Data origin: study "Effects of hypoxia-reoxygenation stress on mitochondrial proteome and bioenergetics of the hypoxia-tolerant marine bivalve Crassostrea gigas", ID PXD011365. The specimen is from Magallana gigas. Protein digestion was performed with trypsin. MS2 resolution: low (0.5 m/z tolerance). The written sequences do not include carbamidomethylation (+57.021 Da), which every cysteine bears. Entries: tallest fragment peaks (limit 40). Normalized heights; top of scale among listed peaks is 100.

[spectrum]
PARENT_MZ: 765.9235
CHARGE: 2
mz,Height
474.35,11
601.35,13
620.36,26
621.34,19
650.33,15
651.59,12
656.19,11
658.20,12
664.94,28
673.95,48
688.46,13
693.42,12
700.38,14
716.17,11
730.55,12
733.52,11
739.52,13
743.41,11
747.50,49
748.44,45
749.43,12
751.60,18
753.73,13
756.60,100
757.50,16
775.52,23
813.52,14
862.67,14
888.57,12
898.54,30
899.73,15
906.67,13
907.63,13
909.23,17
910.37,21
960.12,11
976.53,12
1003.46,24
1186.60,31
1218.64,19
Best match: LAQSQDISTLLDVK (confidence 99%)
Mods: none | Calculated mass: 1529.8301 Da | Intensity explained: 18% | Cleavages seen: 7 of 13 | Order not shown by the fragments: L1-A2, S4-Q5, T9-L10, L11-K14
Peak annotations: y4 at 474.35 | y12²⁺ at 673.95 | y6 at 688.46 | y7 at 775.52 | y8 at 888.57 | y9 at 1003.46 | y11 at 1218.64